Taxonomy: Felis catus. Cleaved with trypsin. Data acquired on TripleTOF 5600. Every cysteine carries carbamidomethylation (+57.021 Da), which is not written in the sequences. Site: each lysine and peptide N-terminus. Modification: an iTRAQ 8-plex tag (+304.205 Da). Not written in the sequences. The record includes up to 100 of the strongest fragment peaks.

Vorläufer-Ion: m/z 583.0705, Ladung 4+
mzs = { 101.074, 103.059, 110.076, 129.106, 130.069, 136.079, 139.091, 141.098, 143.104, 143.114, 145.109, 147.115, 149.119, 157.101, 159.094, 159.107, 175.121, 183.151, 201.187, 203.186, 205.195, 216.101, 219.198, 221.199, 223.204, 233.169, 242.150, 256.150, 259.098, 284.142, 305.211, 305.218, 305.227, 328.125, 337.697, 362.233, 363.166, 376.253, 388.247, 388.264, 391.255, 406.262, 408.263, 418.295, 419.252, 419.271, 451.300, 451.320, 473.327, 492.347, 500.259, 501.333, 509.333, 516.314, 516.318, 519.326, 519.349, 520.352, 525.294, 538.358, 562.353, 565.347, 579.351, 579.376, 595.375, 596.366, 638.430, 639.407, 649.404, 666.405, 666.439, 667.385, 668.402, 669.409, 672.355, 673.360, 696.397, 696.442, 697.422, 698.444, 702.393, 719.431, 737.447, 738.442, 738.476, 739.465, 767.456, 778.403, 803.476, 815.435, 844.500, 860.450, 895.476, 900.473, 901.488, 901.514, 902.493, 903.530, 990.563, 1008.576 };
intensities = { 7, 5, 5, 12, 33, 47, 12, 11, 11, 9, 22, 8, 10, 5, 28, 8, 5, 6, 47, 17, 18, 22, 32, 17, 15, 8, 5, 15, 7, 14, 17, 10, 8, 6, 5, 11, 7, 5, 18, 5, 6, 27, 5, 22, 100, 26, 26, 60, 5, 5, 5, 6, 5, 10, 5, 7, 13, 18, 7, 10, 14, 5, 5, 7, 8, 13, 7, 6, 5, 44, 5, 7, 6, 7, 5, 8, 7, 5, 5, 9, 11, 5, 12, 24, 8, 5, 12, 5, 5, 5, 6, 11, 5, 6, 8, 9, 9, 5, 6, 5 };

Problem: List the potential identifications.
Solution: {"NPWTGVSQFLQTSQK": "99%"}

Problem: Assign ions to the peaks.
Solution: 419.252 is b1, 451.320 is y1, 666.405 is y3, 159.094 is W immonium, 305.211 is cleaved tag, 562.353 is y2-NH3, 767.456 is y4, 702.393 is b3, 860.450 is b5, 516.314 is b2, 579.376 is y2, 363.166 is SQF internal, 391.255 is a1

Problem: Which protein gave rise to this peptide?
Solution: ethanolamine-phosphate cytidylyltransferase (PCYT2, A0ABI7YHN7), residues 185 to 199.

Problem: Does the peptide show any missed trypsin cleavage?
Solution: No, none.

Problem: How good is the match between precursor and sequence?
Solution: Error in ppm: -6.8 (calculated m/z 583.0745).